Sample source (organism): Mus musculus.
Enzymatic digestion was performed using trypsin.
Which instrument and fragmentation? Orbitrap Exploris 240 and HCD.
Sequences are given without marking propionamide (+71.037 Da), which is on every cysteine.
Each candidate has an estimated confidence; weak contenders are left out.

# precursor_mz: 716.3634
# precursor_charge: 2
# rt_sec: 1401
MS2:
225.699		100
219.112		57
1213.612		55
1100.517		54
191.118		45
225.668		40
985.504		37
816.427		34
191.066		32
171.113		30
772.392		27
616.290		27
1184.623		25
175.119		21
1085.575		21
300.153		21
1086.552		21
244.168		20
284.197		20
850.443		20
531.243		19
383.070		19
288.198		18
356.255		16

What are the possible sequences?
FALDNVRPATVGGD
Probability correct: 99%

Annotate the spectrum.
y2 191.066, y7 616.290, y8 772.392, y10 985.504, y11 1100.517, y12 1213.612, b2 219.112, b7 816.427, b10 1085.575, b11 1184.623, a2 191.118, int ALD 300.153